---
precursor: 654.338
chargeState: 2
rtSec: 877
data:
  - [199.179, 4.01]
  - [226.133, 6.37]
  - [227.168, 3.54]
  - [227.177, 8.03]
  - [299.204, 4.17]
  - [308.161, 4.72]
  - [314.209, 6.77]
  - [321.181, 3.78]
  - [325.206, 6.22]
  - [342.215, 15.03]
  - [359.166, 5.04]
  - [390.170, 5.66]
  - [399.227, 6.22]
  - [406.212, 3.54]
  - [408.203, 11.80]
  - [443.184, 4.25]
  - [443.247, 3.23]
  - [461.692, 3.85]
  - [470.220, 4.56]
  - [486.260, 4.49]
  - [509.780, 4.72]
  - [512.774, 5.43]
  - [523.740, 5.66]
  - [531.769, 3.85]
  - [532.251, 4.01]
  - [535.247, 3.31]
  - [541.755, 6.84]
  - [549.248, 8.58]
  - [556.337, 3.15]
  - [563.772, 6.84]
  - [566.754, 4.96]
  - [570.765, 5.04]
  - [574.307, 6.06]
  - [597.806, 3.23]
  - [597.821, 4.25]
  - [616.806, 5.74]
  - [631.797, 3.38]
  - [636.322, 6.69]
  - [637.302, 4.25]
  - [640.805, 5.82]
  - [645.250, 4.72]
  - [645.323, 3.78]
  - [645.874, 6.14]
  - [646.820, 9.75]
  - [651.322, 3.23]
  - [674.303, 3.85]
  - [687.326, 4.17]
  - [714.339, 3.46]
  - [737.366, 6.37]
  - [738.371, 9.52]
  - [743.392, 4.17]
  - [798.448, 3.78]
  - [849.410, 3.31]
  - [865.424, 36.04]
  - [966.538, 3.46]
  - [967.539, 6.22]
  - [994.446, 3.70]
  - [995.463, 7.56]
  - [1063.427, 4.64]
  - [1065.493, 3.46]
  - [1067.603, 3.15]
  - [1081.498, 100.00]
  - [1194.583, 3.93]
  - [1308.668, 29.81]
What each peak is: 321.181 (y3); 408.203 (y4); 636.322 (y6); 737.366 (y7); 865.424 (y8); 1081.498 (y10); 1194.583 (y11); 597.806 (y11(2+)); 227.177 (b2); 314.209 (b3); 443.247 (b4); 532.251 (y10-H2O(2+)); 199.179 (a2); 645.323 (precursor-H2O(2+))
Putative IDs:
1. IISEQTEVSSSK (confident)
Modifications: none; Chemical formula: C54H94N14O23; Monoisotopic mass: 1306.6616 Da; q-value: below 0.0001; Protein: Replicative DNA helicase (dnaB, Q57ER7); Species: Brucella abortus; Precursor neutral mass: 1306.661 Da; Residues the ladder does not order: E7-V8, S10-K12

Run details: Organism(s): Brucella abortus. Experimental condition: material: cell lysate; extract: Strep-tag affinity pull-down of MpcA (MagStrep XT beads). Digestion: trypsin. Instrument = timsTOF Pro.